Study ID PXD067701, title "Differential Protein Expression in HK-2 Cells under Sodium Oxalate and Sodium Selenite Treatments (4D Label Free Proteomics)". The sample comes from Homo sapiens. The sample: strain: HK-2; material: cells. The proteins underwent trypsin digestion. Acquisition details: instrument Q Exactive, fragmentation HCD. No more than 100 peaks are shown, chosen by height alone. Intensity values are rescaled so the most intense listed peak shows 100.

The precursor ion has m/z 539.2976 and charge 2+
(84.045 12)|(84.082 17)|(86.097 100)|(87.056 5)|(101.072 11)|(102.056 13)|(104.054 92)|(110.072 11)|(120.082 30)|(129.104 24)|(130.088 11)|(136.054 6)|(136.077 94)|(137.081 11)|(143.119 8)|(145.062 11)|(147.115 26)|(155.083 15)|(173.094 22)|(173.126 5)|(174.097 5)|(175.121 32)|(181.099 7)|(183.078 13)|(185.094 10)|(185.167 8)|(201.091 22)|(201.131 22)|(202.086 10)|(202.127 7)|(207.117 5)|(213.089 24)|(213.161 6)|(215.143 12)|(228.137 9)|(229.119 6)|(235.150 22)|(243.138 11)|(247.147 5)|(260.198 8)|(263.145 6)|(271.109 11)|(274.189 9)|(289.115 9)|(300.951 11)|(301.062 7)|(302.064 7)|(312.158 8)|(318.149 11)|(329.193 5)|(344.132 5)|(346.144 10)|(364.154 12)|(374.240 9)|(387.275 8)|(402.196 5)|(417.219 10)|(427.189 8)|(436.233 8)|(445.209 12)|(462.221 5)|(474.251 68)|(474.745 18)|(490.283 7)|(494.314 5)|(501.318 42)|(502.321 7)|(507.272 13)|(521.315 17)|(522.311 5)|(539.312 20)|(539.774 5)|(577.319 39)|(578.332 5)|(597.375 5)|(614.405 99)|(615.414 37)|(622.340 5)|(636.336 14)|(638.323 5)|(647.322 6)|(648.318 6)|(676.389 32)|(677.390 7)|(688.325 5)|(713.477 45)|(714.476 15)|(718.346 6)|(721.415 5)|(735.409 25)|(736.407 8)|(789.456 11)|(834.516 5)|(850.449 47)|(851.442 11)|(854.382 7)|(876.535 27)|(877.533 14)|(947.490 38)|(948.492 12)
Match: SGGSLVSMLAR
Reliability: good, 85%
Other candidates: none of these (speculative, 15%)
Theoretical neutral mass: 1076.5648 Da
Mass error: +14.7 ppm
Explained intensity: 22%
Bonds covered: 7 of 10
Source protein: 6-phosphogluconolactonase (PGLS, O95336)
Location: 46-56
Species: Homo sapiens
Precursor neutral mass: 1076.581 Da
Specificity: one end was not made by the enzyme
Order not shown by the fragments: S1-G2, M8-A10
Peak identities:
* 86.097 = imm L/I
* 104.054 = imm M
* 577.319 = y5
* 676.389 = y6
* 175.121 = y1
* 789.456 = y7
* 271.109 = b4-H2O
* 318.149 = int VSM
* 145.062 = b2
* 202.086 = b3
* 289.115 = b4
* 677.390 = y6 isotope
* 490.283 = y4
* 402.196 = b5